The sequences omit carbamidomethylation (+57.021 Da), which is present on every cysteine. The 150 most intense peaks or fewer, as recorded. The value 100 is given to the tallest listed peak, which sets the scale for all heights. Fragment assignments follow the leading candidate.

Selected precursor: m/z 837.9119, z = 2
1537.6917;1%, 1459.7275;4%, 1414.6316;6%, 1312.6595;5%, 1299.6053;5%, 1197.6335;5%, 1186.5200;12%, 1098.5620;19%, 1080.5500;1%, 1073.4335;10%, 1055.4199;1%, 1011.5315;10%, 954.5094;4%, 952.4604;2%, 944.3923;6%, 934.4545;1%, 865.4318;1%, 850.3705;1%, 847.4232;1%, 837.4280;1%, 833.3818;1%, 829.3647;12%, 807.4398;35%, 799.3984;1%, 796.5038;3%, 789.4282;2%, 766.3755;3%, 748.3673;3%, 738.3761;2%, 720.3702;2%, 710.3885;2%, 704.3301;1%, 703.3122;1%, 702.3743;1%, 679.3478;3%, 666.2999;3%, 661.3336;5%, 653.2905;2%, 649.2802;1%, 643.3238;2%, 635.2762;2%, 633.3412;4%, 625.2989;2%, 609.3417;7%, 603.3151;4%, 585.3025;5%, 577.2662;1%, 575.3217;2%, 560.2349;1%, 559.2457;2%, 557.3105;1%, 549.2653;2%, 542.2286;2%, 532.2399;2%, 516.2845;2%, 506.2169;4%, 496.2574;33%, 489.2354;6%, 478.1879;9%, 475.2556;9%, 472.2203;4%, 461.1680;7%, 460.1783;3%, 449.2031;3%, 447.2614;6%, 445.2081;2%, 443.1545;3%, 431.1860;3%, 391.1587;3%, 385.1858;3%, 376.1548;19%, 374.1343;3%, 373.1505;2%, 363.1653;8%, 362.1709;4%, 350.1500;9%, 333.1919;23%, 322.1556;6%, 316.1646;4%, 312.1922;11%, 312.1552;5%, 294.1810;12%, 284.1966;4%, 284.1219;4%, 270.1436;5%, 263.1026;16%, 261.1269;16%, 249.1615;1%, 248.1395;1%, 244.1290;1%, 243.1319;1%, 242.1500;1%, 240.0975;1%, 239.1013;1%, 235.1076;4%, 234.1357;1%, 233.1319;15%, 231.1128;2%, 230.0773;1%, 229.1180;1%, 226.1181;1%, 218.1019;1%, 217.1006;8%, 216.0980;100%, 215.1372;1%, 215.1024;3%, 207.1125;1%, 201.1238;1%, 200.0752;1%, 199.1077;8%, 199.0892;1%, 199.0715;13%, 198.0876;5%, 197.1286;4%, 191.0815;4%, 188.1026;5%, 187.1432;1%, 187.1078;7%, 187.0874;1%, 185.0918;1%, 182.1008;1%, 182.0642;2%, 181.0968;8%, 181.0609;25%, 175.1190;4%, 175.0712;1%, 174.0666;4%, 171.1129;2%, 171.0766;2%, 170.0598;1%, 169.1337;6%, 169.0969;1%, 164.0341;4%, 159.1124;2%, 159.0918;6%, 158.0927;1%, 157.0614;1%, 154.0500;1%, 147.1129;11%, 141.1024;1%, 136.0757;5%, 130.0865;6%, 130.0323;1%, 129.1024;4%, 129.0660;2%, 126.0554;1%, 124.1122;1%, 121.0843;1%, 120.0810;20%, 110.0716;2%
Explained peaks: 120.0810 (immonium F), 121.0843 (immonium F M+1), 129.1024 (y1-18), 130.0865 (y1-17), 136.0757 (immonium Y), 147.1129 (y1), 159.0918 (immonium W), 159.1124 (VS-28 internal), 169.0969 (VS-18 internal), 171.1129 (PT-28 internal), 181.0968 (PT-18 internal), 182.1008 (PT-18 internal M+1), 187.1078 (VS internal), 187.1432 (TI-28 internal), 188.1026 (a2), 197.1286 (TI-18 internal), 198.0876 (b2-18), 199.0715 (b2-17), 199.0892 (b2-18 M+1), 199.1077 (PT internal), 200.0752 (b2-17 M+1), 215.1024 (DV internal), 215.1372 (TI internal), 216.0980 (b2), 217.1006 (b2 M+1), 218.1019 (b2 M+2), 226.1181 (VSG-18 internal), 235.1076 (FD-28 internal), 244.1290 (VSG internal), 263.1026 (FD internal), 294.1810 (PTI-18 internal), 312.1922 (PTI internal), 316.1646 (y2-17), 322.1556 (YW-28 internal), 333.1919 (y2), 350.1500 (YW internal), 362.1709 (FDV internal), 363.1653 (b3), 391.1587 (QFD internal), 449.2031 (FDVS internal), 460.1783 (b4-18), 461.1680 (b4-17), 475.2556 (PTIY internal), 496.2574 (y3), 549.2653 (a5), 560.2349 (b5-17), 577.2662 (b5), 609.3417 (y4), 661.3336 (PTIYW internal), 703.3122 (b7-18), 710.3885 (y5), 789.4282 (y6-18), 807.4398 (y6), 850.3705 (b8-18), 954.5094 (y7), 1011.5315 (y8), 1080.5500 (y9-18), 1098.5620 (y9), 1197.6335 (y10), 1312.6595 (y11), 1459.7275 (y12)
Rank 1: SQFDVSGFPTIYWK (99%)
Mods: none; Molecular formula: C81H111N17O22; Mass error: +0.2 ppm; Explained intensity: 62%; Backbone bonds with an ion: 12 of 13; Protein's organism: Spodoptera frugiperda; Measured neutral mass: 1673.809 Da; Order taken from the database: S1-Q2

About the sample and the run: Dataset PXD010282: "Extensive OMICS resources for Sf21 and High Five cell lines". Species in the dataset: Spodoptera frugiperda and Trichoplusia ni. Recorded for this sample: strain: Sf21; material: cells; extract: tryptic peptides, high pH reversed-phase prefractionated; method: MaxQuant Andromeda peak list, HCD FTMS. For digestion, trypsin was used. The software merged each recognised isotope cluster into one peak at charge 1.